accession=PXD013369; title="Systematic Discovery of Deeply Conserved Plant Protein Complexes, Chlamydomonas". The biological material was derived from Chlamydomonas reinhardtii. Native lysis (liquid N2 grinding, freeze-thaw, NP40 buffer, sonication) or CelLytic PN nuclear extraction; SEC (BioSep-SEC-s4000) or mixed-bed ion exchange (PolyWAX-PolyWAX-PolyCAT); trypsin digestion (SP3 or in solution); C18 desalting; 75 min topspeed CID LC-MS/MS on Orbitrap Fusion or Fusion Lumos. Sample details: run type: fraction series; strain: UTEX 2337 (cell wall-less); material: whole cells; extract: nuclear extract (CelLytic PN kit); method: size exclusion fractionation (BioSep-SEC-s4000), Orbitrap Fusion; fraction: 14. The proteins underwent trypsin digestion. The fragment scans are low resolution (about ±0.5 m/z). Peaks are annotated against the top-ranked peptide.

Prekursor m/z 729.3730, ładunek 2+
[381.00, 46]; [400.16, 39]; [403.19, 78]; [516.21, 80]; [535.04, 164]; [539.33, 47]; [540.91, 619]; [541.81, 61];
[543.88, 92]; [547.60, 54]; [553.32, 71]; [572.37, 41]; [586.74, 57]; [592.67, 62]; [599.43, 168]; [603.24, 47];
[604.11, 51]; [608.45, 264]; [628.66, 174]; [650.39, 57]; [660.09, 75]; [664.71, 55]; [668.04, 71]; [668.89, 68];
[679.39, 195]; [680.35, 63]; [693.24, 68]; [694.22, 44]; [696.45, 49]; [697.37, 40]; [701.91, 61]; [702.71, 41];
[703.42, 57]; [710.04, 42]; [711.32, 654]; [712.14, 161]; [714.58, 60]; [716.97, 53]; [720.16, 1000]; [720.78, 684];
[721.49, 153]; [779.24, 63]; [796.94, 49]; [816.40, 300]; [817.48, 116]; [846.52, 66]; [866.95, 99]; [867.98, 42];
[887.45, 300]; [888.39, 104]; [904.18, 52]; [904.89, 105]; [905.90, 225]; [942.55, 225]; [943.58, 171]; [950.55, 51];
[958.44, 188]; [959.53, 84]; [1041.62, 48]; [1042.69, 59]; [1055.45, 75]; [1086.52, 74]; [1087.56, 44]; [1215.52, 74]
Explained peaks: y3 +VER (403.19); y4 +I (516.21); y5 +Y (679.39); y6 +H (816.40); y7 +A (887.45); y8 +A (958.44); y9 +Q (1086.52); y9++ (543.88); y10 +E (1215.52); y10++ (608.45); b7 (779.24); b9 +YI (1055.45); y10-H2O++ (599.43); b5-H2O (553.32); p-H2O++ (720.16); y5 isotope (680.35); y6 isotope (817.48); y7 isotope (888.39); y8 isotope (959.53); y9 isotope (1087.56)
Ranking: {"EIEQAAHYIVER": "99%"}
Modified residues: none | Molecular formula: C64H100N18O21 | Calculated mass: 1456.7310 Da | Precursor error: +0.3 ppm | Intensity explained: 40% | Bond coverage: 8 of 11 | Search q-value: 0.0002 | Measured neutral mass: 1456.731 Da | Stretches of unproven order: E1-I2, V10-R12